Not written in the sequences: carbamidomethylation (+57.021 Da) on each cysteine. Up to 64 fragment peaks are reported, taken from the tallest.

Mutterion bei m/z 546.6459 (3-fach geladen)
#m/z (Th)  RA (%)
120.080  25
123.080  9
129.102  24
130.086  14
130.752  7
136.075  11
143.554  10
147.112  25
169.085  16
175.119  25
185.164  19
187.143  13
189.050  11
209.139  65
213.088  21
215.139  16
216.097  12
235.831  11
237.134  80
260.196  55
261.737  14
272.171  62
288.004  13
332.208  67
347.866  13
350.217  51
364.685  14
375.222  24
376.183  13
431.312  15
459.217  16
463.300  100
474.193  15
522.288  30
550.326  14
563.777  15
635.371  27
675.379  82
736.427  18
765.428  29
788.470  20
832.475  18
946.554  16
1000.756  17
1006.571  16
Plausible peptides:
1. HVLLPDLNTLFDLK, probability 99%
Mods: none
Share of listed intensity explained: 66%
Backbone bonds with an ion: 11 of 13
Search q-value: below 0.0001
Source protein: PPM1E (MEDL_40668, A0A8S3T1Q7)
Protein positions: 208-221
Protein's organism: Mytilus edulis
Order not fixed by the main ion series: H1-V2, P5-D6
Marked peaks:
- 147.11: y1
- 260.20: y2
- 375.22: y3
- 522.29: y4
- 635.37: y5
- 736.43: y6
- 237.13: b2
- 350.22: b3
- 463.30: b4
- 675.38: b6
- 788.47: b7
- 129.10: y1-H2O
- 130.09: y1-NH3
- 332.21: b3-H2O
- 209.14: a2
- 187.14: int TL-CO
- 213.09: int PD
- 215.14: int TL
- 216.10: int NT
- 376.18: int LFD
- 120.08: imm F

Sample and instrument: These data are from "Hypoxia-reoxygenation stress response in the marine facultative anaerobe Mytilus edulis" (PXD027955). The origin of the sample is Mytilus edulis. The sample: material: digestive gland mitochondria; extract: phosphoprotein enrichment; treatment: normoxic control. The protein sample was treated with trypsin for digestion. For these measurements the instrument was Q Exactive.